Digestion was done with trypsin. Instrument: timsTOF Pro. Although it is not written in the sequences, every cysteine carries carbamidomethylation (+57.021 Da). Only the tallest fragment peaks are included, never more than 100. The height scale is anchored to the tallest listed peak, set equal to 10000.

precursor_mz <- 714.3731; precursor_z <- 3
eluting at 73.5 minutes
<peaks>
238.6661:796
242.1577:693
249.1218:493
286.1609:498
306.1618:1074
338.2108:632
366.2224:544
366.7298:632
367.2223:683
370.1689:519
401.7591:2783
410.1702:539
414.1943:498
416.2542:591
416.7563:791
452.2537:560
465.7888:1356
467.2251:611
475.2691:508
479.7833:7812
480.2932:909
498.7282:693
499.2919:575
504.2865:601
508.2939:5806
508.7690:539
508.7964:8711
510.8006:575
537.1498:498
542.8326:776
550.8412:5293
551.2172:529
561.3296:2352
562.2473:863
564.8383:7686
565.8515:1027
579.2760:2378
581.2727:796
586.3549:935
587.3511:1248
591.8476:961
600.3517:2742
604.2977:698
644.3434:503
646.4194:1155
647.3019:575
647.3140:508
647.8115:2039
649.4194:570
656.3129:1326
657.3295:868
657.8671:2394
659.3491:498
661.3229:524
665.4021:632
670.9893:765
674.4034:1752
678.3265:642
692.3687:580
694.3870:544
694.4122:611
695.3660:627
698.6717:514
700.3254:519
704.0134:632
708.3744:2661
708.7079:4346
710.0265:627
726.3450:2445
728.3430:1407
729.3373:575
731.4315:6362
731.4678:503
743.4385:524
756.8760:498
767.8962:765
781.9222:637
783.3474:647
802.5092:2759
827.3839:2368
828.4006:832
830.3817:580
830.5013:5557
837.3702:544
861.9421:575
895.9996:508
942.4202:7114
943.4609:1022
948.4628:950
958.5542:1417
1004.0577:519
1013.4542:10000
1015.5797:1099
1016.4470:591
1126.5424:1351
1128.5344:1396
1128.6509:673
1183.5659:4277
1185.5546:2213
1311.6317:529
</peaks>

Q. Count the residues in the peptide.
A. Length: 19 residues.

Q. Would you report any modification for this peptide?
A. The answer is no.

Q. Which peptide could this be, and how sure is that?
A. HRPIGIGVQGLADTFCLMR 0.99

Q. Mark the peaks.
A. {"1013.4542": "y8", "479.7833": "b9++", "564.8383": "b11++", "942.4202": "y7", "731.4315": "b7", "508.2939": "b10++", "830.5013": "b8", "708.7079": "p-NH3+++", "1183.5659": "y10", "802.5092": "a8", "600.3517": "b12++", "708.3744": "p-H2O+++", "726.3450": "y5", "657.8671": "b13++", "579.2760": "y4", "827.3839": "y6", "561.3296": "b5", "647.8115": "y11-NH3++", "674.4034": "b6", "958.5542": "b9", "1126.5424": "y9", "656.3129": "y11++", "646.4194": "a6", "1015.5797": "b10", "306.1618": "y2", "591.8476": "b12-NH3++", "562.2473": "y4-NH3", "1128.6509": "b11", "781.9222": "b15++", "499.2919": "b10-H2O++", "647.3019": "y11-H2O++", "861.9421": "b16++", "366.2224": "b7++", "1311.6317": "y11", "414.1943": "y6++", "249.1218": "internal-TF"}